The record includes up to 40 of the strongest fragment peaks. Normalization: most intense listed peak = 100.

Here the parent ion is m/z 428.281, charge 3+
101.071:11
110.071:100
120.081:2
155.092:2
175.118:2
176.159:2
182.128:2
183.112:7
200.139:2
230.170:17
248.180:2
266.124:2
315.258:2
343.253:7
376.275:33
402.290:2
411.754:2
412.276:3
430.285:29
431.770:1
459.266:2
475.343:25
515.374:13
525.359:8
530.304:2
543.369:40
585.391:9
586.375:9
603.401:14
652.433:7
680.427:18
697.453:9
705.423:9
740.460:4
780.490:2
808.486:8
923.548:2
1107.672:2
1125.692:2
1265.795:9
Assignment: (+229.16)-ISLHQVK(+229.16)
Reliability: secure, 99%
Modified residues: a TMT 6/10/11-plex tag on the N-terminus and a TMT 6/10/11-plex tag on K7
Calculated mass: 1281.8175 Da
Source protein: ATP-dependent RNA helicase (NEMVEDRAFT_v1g199320, A7RMK9)
Residues: 373-379
Protein's organism: Nematostella vectensis
Precursor neutral mass: 1281.821 Da
Labelled peaks:
101.071:11 [imm Q]
110.071:100 [imm H]
120.081:2 [none]
155.092:2 [none]
175.118:2 [none]
176.159:2 [none]
182.128:2 [none]
183.112:7 [none]
200.139:2 [none]
230.170:17 [intact tag]
248.180:2 [none]
266.124:2 [int(HQ)]
315.258:2 [a1]
343.253:7 [b1]
376.275:33 [y1]
402.290:2 [a2]
411.754:2 [none]
412.276:3 [b2-H2O]
430.285:29 [b2]
431.770:1 [none]
459.266:2 [none]
475.343:25 [y2]
515.374:13 [a3]
525.359:8 [b3-H2O]
530.304:2 [none]
543.369:40 [b3]
585.391:9 [y3-H2O]
586.375:9 [y3-NH3]
603.401:14 [y3]
652.433:7 [a4]
680.427:18 [b4]
697.453:9 [none]
705.423:9 [none]
740.460:4 [y4]
780.490:2 [a5]
808.486:8 [b5]
923.548:2 [y6-NH3]
1107.672:2 [none]
1125.692:2 [none]
1265.795:9 [none]

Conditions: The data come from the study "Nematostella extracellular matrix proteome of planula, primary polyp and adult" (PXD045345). organism=Nematostella vectensis. Sample conditions: material: decellularized mesoglea (extracellular matrix). Proteolysis was carried out with trypsin. Acquisition was done on Q Exactive.